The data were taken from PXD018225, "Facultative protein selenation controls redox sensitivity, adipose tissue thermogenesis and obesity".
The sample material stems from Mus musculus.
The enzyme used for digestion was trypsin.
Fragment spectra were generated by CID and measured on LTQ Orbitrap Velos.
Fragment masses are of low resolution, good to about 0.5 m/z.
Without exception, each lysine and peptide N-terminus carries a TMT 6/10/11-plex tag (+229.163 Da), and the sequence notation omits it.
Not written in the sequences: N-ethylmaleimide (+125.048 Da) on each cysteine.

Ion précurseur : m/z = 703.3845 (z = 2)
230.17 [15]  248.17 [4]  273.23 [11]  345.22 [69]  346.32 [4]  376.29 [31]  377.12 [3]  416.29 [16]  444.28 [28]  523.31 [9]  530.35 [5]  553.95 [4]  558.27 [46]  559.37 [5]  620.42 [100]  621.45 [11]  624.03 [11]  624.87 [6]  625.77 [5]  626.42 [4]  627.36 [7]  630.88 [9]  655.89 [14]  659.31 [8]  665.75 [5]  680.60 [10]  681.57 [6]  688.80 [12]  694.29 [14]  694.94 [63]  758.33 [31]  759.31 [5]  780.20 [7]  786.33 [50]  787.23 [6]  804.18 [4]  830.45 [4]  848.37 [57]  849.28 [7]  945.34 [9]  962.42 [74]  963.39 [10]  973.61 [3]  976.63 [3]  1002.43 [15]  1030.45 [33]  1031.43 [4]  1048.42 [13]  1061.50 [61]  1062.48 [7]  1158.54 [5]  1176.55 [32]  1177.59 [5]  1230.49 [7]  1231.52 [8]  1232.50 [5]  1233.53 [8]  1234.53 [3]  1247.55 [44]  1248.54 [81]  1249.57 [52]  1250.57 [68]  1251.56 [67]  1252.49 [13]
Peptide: DVNCPFK, probability 0.99
Molecular formula: C58[13C]8H102N12[15N]2O17S
Calculated mass: 1404.7477 Da
Precursor error: +4.8 ppm
Share of listed intensity explained: 50%
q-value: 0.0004
Species: Mus musculus
Order not fixed by the main ion series: none
Peak annotations: b1 345.22, y1 376.29, y1 13C 377.12, a2 416.29, b2 444.28, y2 523.31, a3 530.35, b3 558.27, b3 13C 559.37, y3 620.42, y3 13C 621.45, parent-H2O++ 694.29, b4 786.33, b4 13C 787.23, y4-H2O 830.45, y4 848.37, y4 13C 849.28, y5-NH3 945.34, y5 962.42, y5 13C 963.39, a6 1002.43, b6 1030.45, b6 13C 1031.43, y6 1061.50, y6 13C 1062.48